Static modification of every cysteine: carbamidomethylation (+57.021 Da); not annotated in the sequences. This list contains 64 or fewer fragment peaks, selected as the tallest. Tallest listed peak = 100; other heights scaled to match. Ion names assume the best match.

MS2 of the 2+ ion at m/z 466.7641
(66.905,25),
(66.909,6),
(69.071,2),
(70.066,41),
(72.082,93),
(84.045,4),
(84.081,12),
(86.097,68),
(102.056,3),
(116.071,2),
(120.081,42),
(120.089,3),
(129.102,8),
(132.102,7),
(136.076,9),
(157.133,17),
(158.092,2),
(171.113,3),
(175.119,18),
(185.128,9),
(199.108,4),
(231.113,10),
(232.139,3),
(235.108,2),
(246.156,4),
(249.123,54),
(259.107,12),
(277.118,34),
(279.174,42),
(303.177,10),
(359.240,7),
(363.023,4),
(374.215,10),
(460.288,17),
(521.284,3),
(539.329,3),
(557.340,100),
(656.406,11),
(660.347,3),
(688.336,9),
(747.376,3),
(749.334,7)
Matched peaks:
- 175.119: y1
- 246.156: y2
- 359.240: y3
- 460.288: y4
- 557.340: y5
- 279.174: y5(2+)
- 656.406: y6
- 277.118: b2
- 158.092: y1-NH3
- 539.329: y5-H2O
- 259.107: b2-H2O
- 102.056: a1
- 249.123: a2
- 157.133: internal LA-CO
- 171.113: internal PT-CO
- 185.128: internal LA
- 199.108: internal PT
- 70.066: P immonium
- 72.082: V immonium
- 84.045: E-H2O immonium
- 86.097: L/I immonium
- 120.081: F immonium
What it could be: {"EFVPTLAR": "99%"}
Chemical formula: C43H69N11O12 | Intensity explained: 81% | Bond coverage: 6 of 7 | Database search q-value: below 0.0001 | Protein: 2-dehydro-3-deoxyphosphooctonate aldolase (kdsA, B8H5A9) | Protein positions: 229-236 | Species: Caulobacter vibrioides | Measured neutral mass: 931.514 Da

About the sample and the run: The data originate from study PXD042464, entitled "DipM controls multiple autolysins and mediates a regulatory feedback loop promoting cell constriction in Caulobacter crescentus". The sample under study is from Caulobacter vibrioides. Conditions of this sample: strain: NA1000 derivative; material: cells; extract: anti-FLAG co-immunoprecipitation after formaldehyde crosslinking. The digesting enzyme was trypsin. How were the spectra acquired? On Q Exactive Plus, using HCD.